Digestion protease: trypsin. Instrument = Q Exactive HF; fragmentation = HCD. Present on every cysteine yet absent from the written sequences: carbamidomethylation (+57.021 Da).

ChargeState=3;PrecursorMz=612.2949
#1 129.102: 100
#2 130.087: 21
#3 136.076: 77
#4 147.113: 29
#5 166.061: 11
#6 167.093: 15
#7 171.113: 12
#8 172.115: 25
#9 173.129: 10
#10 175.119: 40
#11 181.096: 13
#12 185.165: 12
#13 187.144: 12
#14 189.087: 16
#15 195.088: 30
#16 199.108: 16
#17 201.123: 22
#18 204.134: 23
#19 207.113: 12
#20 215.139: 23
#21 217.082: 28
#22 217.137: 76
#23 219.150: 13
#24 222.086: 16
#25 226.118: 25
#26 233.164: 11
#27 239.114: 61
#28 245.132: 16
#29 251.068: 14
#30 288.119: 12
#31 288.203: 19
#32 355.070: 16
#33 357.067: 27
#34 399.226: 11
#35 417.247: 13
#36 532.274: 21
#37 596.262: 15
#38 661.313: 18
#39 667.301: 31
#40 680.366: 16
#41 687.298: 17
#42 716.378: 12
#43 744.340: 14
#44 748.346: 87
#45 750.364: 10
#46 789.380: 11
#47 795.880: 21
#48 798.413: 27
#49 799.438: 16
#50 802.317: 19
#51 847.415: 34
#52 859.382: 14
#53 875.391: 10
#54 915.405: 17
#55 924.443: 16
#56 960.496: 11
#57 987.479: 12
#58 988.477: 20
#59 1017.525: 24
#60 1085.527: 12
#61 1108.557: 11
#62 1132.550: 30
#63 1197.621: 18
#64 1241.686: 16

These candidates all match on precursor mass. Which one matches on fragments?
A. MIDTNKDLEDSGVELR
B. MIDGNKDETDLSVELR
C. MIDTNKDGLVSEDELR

MIDTNKDGLVSEDELR, choice C. Matched ions (b and y): 7 for A, 5 for B and 14 for C.

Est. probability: 0.90
Labelled peaks: 748.346 = y6, 217.137 = a2, 175.119 = y1, 847.415 = y7, 1132.550 = y10, 1017.525 = y9, 795.880 = y14²⁺, 532.274 = y4, 988.477 = b9, 288.203 = y2, 661.313 = y5, 245.132 = b2, 417.247 = y3, 960.496 = y8, 875.391 = b8